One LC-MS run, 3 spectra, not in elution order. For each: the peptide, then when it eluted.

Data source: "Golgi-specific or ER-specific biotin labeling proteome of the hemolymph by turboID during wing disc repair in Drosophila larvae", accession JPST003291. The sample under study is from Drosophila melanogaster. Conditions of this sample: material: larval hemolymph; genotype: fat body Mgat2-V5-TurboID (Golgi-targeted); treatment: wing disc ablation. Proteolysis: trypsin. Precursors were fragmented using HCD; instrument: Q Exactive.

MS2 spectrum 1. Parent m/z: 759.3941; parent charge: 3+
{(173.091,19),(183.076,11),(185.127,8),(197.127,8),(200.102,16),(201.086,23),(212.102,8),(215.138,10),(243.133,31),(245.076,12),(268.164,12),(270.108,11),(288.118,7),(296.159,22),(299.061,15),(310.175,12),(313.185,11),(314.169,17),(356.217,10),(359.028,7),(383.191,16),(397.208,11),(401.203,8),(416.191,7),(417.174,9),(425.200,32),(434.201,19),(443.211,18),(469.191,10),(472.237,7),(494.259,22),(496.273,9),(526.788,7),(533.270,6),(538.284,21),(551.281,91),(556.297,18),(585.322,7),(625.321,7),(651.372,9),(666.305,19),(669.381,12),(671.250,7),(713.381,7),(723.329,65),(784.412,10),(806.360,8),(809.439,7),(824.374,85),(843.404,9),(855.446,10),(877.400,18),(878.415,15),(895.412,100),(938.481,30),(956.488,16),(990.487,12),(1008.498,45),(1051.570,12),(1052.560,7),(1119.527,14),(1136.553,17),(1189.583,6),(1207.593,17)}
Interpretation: EALELLDATLAQLATGDGPSYK, very high
Matched peaks:
a2: 173.09
b2-H2O: 183.08
internal-AL: 185.13
internal-TL-H2O: 197.13
internal-AQ: 200.10
b2: 201.09
internal-TL: 215.14
internal-LE: 243.13
internal-DGP: 270.11
internal-DAT: 288.12
b3-H2O: 296.16
y2: 310.18
internal-LAQ: 313.19
b3: 314.17
internal-LEL: 356.22
y3: 397.21
internal-LDAT: 401.20
b4-H2O: 425.20
b4: 443.21
y4: 494.26
y5-H2O: 533.27
b5-H2O: 538.28
y5: 551.28
b5: 556.30
b6-H2O: 651.37
y6: 666.31
b6: 669.38
y7: 723.33
b7: 784.41
y8-H2O: 806.36
y8: 824.37
b8: 855.45
y9-H2O: 877.40
y9: 895.41
b9-H2O: 938.48
b9: 956.49
y10-H2O: 990.49
y10: 1008.50
b10-H2O: 1051.57
y11-NH3: 1119.53
y11: 1136.55
y12-H2O: 1189.58
y12: 1207.59
Retention time: 59.2 min

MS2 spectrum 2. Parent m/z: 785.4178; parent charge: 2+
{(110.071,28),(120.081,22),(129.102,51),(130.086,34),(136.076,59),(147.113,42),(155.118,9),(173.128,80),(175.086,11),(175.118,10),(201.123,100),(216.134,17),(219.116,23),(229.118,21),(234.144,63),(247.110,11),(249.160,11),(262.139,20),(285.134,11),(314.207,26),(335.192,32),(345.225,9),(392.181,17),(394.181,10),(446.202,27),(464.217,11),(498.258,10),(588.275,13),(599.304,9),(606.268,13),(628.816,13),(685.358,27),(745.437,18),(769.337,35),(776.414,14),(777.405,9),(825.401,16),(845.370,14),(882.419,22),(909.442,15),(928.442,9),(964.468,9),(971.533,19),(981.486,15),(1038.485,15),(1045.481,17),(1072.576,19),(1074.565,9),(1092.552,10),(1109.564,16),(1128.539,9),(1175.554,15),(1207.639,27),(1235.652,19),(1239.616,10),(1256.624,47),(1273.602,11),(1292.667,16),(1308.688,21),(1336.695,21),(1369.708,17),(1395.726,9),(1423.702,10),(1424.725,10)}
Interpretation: SLIFQRPETYTSK, very high
Matched peaks:
F immonium: 120.08
y1-H2O: 129.10
y1-NH3: 130.09
Y immonium: 136.08
y1: 147.11
a2: 173.13
b2: 201.12
y2-H2O: 216.13
y2: 234.14
b3: 314.21
y3: 335.19
y4: 498.26
y5: 599.30
y10++: 628.82
y11++: 685.36
b6: 745.44
precursor-H2O++: 776.41
y7: 825.40
y8-NH3: 964.47
b8: 971.53
b9: 1072.58
y9: 1109.56
a10: 1207.64
b10: 1235.65
y10: 1256.62
a11: 1308.69
b11: 1336.70
y11: 1369.71
Retention time: 24.4 min

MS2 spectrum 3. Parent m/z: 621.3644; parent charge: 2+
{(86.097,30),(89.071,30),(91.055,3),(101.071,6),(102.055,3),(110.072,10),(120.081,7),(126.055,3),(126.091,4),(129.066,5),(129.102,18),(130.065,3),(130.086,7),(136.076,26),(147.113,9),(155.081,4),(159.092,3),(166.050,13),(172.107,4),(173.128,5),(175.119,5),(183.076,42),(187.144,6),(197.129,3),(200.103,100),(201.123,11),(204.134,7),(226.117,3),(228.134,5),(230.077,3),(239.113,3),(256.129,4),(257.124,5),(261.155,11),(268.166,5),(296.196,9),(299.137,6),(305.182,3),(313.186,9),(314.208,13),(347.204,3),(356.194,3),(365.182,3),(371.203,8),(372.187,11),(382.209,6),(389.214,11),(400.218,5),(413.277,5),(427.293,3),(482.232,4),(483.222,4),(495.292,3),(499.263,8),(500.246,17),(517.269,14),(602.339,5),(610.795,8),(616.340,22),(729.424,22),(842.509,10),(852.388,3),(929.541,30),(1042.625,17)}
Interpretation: AQISLLVQQNK, very high
Matched peaks:
L/I immonium: 86.10
Q immonium: 101.07
y1-H2O: 129.10
y1-NH3: 130.09
y1: 147.11
a2: 172.11
internal-IS-CO: 173.13
b2-NH3: 183.08
b2: 200.10
internal-IS: 201.12
internal-VQ: 228.13
internal-QQ: 257.12
y2: 261.16
internal-ISL-H2O: 296.20
b3: 313.19
internal-ISL: 314.21
internal-VQQ: 356.19
y3-H2O: 371.20
y3-NH3: 372.19
b4-H2O: 382.21
y3: 389.21
b4: 400.22
internal-SLLV: 413.28
internal-ISLL: 427.29
b5-H2O: 495.29
y4-H2O: 499.26
y4-NH3: 500.25
y4: 517.27
y5: 616.34
y6: 729.42
y7: 842.51
y8: 929.54
y9: 1042.63
Retention time: 26.0 min